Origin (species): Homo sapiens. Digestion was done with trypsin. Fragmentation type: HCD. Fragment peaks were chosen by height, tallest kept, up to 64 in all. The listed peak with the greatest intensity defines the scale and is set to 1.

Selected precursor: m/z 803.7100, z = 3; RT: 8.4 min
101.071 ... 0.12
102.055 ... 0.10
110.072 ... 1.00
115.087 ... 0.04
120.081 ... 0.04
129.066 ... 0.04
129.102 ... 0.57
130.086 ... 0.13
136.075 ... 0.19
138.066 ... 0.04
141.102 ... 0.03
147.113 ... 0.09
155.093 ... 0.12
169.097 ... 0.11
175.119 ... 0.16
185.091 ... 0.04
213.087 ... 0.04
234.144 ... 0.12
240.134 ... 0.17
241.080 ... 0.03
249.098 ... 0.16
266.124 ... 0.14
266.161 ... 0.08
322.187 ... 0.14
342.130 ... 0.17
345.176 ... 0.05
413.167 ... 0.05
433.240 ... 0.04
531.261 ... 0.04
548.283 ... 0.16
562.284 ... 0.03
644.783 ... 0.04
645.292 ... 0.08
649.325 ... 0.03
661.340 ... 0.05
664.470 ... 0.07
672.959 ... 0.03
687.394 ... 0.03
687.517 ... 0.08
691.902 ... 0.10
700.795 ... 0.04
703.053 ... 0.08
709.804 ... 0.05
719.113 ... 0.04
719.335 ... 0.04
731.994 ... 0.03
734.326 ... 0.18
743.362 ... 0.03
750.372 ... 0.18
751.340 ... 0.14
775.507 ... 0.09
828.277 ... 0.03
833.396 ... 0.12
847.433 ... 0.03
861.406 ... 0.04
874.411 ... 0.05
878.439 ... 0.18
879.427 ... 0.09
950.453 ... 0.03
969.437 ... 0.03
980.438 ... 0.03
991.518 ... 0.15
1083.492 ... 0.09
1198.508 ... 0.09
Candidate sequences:
1) HKVNEHEQ[Deamidated]DGNELQTTPEFR [35%]
2) HKVNEHEQDGN[Deamidated]ELQTTPEFR [25%]
3) HKVNEHEQDGNELQTTPEFR picked at isotope +1 [25%]
4) something else [15%]
Organism: Homo sapiens
Identified fragments under the best match:
101.071 ... 0.12 <imm. Q>
102.055 ... 0.10 <imm. E>
110.072 ... 1.00 <imm. H>
115.087 ... 0.04 <?>
120.081 ... 0.04 <imm. F>
129.066 ... 0.04 <?>
129.102 ... 0.57 <?>
130.086 ... 0.13 <?>
136.075 ... 0.19 <?>
138.066 ... 0.04 <?>
141.102 ... 0.03 <?>
147.113 ... 0.09 <?>
155.093 ... 0.12 <?>
169.097 ... 0.11 <?>
175.119 ... 0.16 <y1>
185.091 ... 0.04 <?>
213.087 ... 0.04 <?>
234.144 ... 0.12 <?>
240.134 ... 0.17 <?>
241.080 ... 0.03 <?>
249.098 ... 0.16 <?>
266.124 ... 0.14 <?>
266.161 ... 0.08 <b2>
322.187 ... 0.14 <y2>
342.130 ... 0.17 <?>
345.176 ... 0.05 <?>
413.167 ... 0.05 <?>
433.240 ... 0.04 <?>
531.261 ... 0.04 <y4-NH3>
548.283 ... 0.16 <y4>
562.284 ... 0.03 <?>
644.783 ... 0.04 <?>
645.292 ... 0.08 <?>
649.325 ... 0.03 <y5>
661.340 ... 0.05 <?>
664.470 ... 0.07 <?>
672.959 ... 0.03 <?>
687.394 ... 0.03 <?>
687.517 ... 0.08 <?>
691.902 ... 0.10 <?>
700.795 ... 0.04 <b12-H2O++>
703.053 ... 0.08 <?>
709.804 ... 0.05 <b12++>
719.113 ... 0.04 <?>
719.335 ... 0.04 <?>
731.994 ... 0.03 <?>
734.326 ... 0.18 <?>
743.362 ... 0.03 <?>
750.372 ... 0.18 <y6>
751.340 ... 0.14 <?>
775.507 ... 0.09 <?>
828.277 ... 0.03 <?>
833.396 ... 0.12 <?>
847.433 ... 0.03 <?>
861.406 ... 0.04 <y7-NH3>
874.411 ... 0.05 <b7>
878.439 ... 0.18 <y7>
879.427 ... 0.09 <?>
950.453 ... 0.03 <?>
969.437 ... 0.03 <?>
980.438 ... 0.03 <?>
991.518 ... 0.15 <y8>
1083.492 ... 0.09 <?>
1198.508 ... 0.09 <?>